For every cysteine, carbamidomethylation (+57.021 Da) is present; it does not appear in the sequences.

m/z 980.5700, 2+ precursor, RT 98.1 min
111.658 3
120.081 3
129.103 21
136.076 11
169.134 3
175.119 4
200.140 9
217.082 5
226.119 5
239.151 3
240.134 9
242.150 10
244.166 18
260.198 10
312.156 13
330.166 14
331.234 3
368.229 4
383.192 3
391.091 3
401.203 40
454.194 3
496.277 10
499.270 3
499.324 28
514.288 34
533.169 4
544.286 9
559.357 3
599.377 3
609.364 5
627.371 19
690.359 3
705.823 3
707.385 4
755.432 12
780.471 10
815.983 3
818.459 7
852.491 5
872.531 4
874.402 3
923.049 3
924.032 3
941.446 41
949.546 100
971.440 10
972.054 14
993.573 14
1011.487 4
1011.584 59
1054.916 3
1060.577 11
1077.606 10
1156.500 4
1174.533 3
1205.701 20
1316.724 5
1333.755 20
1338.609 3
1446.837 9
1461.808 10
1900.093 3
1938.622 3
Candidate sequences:
  DTLALLQKQPPQQPAAKI - 99%
PTMs: none
Chemical formula: C88H150N24O26
Explained intensity: 71%
Bond coverage: 14 of 17
Protein's organism: Homo sapiens
Neutral mass: 1959.125 Da
Peaks accounted for: 200.140 is int AK, 217.082 is b2, 226.119 is int QP, 240.134 is int PAA, 242.150 is int LQ, 260.198 is y2, 312.156 is b3-H2O, 330.166 is b3, 331.234 is y3, 368.229 is int PAAK, 383.192 is b4-H2O, 401.203 is b4, 496.277 is b5-H2O, 499.324 is y5, 514.288 is b5, 599.377 is a6, 609.364 is b6-H2O, 627.371 is b6, 755.432 is b7, 780.471 is y14++, 815.983 is y15++, 852.491 is y8, 872.531 is y16++, 923.049 is y17++, 949.546 is y9, 972.054 is precursor-NH3++, 993.573 is b9-H2O, 1011.584 is b9, 1060.577 is y10-NH3, 1077.606 is y10, 1316.724 is b12-NH3, 1333.755 is b12, 1446.837 is y13, 1461.808 is b13

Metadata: The biological source of the sample is Homo sapiens. Sample details: strain: K562; material: nuclear fraction; extract: total protein; method: nanoLC-MS/MS Q Exactive Plus, data-dependent. Method used for fragmentation: HCD.